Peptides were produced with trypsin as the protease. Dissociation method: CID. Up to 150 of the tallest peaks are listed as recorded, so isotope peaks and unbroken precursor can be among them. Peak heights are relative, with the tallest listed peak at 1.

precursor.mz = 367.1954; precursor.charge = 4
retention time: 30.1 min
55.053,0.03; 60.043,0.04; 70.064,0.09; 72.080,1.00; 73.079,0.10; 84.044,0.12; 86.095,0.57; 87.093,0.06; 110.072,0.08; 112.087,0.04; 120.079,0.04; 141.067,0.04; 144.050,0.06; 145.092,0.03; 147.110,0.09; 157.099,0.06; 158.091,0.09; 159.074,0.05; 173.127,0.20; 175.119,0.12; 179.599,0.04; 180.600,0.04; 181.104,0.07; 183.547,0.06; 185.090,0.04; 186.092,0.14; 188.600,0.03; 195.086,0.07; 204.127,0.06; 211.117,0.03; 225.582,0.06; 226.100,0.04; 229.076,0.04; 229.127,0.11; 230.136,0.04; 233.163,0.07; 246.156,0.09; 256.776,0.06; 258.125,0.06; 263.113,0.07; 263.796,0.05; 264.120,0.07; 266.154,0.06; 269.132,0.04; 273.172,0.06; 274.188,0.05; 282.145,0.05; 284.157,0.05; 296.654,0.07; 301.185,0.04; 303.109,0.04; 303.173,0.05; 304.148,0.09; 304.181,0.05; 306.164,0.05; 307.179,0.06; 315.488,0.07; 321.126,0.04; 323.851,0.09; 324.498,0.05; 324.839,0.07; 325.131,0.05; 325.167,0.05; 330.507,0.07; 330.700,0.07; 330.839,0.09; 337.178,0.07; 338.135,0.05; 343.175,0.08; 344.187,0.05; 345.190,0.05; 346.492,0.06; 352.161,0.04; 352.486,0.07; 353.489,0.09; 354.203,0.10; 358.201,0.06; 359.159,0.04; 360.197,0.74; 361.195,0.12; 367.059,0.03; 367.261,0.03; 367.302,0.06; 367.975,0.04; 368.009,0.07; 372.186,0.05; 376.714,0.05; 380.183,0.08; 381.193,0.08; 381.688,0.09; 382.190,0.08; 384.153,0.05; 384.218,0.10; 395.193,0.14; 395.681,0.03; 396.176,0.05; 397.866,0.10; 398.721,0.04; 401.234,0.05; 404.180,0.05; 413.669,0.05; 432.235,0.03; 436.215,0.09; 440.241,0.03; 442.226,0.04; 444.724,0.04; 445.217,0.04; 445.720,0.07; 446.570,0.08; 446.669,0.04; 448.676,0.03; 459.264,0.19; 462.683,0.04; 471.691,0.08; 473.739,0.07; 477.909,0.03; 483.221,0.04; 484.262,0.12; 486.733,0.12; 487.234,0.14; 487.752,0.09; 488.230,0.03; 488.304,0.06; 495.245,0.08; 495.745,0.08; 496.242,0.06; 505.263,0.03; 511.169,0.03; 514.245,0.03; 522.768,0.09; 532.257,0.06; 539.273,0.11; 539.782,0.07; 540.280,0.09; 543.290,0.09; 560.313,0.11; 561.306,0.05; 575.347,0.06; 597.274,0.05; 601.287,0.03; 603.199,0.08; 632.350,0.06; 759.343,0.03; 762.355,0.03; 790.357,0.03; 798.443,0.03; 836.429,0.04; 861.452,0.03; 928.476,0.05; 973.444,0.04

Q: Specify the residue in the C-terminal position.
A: R (arginine).

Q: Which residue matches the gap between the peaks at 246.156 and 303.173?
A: Measured gap 57.017 versus residue mass 57.021: a match to glycine (G).

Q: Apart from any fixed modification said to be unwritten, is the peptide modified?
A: Modifications to report: none.

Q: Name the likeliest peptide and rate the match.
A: QFISHGHVTVGGAR
Estimated probability: 99%

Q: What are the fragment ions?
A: 60.043 is S immonium | 72.080 is V immonium | 84.044 is Q-NH3 immonium | 86.095 is L/I immonium | 110.072 is H immonium | 112.087 is R-NH3 immonium | 120.079 is F immonium | 158.091 is y1-NH3+ | 175.119 is y1+ | 180.600 is y4++ | 195.086 is HG internal | 229.127 is y2-NH3+ | 230.136 is y5++ | 246.156 is y2+ | 258.125 is b2-H2O+ | 266.154 is y8+++ | 303.173 is y3+ | 330.839 is y10+++ | 343.175 is y4-NH3+ | 360.197 is y4+ | 372.186 is b3-NH3+ | 395.193 is b7-H2O++ | 395.681 is b7-NH3++ | 398.721 is y8++ | 444.724 is b8-H2O++ | 445.217 is b8-NH3++ | 446.570 is y13+++ | 459.264 is y5+ | 495.245 is b9-H2O++ | 495.745 is b9-H2O++ 13C | 496.242 is b9-H2O++ 13C2 | 539.273 is y11++ | 543.290 is y6-NH3+ | 560.313 is y6+ | 790.357 is b7-NH3+ | 836.429 is y9-NH3+